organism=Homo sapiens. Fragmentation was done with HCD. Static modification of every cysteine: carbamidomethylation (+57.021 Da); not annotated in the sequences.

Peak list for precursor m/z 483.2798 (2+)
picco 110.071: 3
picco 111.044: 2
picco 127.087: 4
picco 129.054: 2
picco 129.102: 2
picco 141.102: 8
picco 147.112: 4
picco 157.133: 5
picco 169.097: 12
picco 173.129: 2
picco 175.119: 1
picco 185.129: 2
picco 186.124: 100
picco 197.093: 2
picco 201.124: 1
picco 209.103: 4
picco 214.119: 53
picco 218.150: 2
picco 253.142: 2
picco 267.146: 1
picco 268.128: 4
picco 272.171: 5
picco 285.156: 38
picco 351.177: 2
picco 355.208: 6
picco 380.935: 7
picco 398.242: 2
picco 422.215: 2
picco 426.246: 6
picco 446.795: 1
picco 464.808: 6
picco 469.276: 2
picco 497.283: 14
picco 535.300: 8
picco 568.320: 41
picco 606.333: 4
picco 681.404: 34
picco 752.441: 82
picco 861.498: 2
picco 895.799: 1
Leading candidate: NVAIAAAHAK
Conf.: 99%
PTMs: none | Molecular formula: C42H72N14O12 | Precursor mass error: -0.4 ppm | Matched intensity: 85% | Bond coverage: 8 of 9 | Species: Homo sapiens
Ions assigned:
picco 110.071: 3 "immonium H"
picco 111.044: 2 "n/a"
picco 127.087: 4 "n/a"
picco 129.054: 2 "n/a"
picco 129.102: 2 "y1-18"
picco 141.102: 8 "n/a"
picco 147.112: 4 "y1"
picco 157.133: 5 "int. AI-28"
picco 169.097: 12 "n/a"
picco 173.129: 2 "n/a"
picco 175.119: 1 "n/a"
picco 185.129: 2 "int. AI"
picco 186.124: 100 "a2"
picco 197.093: 2 "b2-17"
picco 201.124: 1 "y2-17"
picco 209.103: 4 "int. AH"
picco 214.119: 53 "b2"
picco 218.150: 2 "y2"
picco 253.142: 2 "n/a"
picco 267.146: 1 "b3-18"
picco 268.128: 4 "b3-17"
picco 272.171: 5 "n/a"
picco 285.156: 38 "b3"
picco 351.177: 2 "int. AAAH"
picco 355.208: 6 "y3"
picco 380.935: 7 "n/a"
picco 398.242: 2 "b4"
picco 422.215: 2 "n/a"
picco 426.246: 6 "y4"
picco 446.795: 1 "n/a"
picco 464.808: 6 "n/a"
picco 469.276: 2 "b5"
picco 497.283: 14 "y5"
picco 535.300: 8 "n/a"
picco 568.320: 41 "y6"
picco 606.333: 4 "n/a"
picco 681.404: 34 "y7"
picco 752.441: 82 "y8"
picco 861.498: 2 "n/a"
picco 895.799: 1 "n/a"